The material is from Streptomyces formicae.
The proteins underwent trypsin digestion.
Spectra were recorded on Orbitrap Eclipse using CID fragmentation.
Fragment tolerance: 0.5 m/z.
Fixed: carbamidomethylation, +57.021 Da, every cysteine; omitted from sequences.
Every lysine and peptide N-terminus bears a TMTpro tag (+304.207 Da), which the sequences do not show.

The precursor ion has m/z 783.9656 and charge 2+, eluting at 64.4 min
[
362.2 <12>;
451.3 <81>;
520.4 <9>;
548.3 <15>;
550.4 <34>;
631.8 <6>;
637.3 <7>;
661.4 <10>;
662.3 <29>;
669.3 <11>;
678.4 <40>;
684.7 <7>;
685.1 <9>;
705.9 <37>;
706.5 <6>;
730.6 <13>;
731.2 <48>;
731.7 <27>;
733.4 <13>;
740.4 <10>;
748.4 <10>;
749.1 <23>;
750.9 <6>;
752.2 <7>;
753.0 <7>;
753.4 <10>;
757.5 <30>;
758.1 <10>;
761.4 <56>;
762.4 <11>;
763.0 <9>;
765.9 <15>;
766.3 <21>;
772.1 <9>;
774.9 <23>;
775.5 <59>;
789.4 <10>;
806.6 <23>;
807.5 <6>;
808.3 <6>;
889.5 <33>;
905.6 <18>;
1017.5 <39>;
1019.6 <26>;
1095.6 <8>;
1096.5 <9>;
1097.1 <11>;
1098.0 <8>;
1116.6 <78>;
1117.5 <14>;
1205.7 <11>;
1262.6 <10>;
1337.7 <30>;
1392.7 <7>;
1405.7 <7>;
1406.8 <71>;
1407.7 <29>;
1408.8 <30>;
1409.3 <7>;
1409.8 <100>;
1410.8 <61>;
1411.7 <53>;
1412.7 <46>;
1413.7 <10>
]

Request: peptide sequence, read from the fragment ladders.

The 2+ precursor ion, m/z 783.9656, has neutral mass 1565.917 Da.

y ladder, read from the C-terminal end, beginning with water plus a proton (19.018):
y1 451.3: +432.3 = K(+304.21)
y2 550.4: +99.1 = V
y3 678.4: +128.0 = Q
y4 806.6: +128.2 = Q
y5 905.6: +99.0 = V
y6 1019.6: +114.0 = N
y7 1205.7: +186.1 = W
Spacing between the final y ion and MH+: 361.2 = G with the terminal +304.21

b series, N-terminal end first, starting from the mass of a proton (1.007):
b1 362.2: +361.2 = G with the terminal +304.21
b2 548.3: +186.1 = W
b3 662.3: +114.0 = N
b4 761.4: +99.1 = V
b5 889.5: +128.1 = Q
b6 1017.5: +128.0 = Q
b7 1116.6: +99.1 = V
Last b -> MH+ - H2O (whole peptide): 432.3 = K(+304.21)

Calculated mass 1565.918 Da; matched peptide GWNVQQVK.

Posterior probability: 99%
Fragment ions: 451.3 [y1], 550.4 [y2], 678.4 [y3], 806.6 [y4], 905.6 [y5], 1019.6 [y6], 1205.7 [y7], 362.2 [b1], 548.3 [b2], 662.3 [b3], 761.4 [b4], 889.5 [b5], 1017.5 [b6], 1116.6 [b7], 661.4 [y3-NH3], 789.4 [y4-NH3], 520.4 [a2], 733.4 [a4], 774.9 [prec-H2O++], 762.4 [b4 13C], 807.5 [y4 13C], 1117.5 [b7 13C]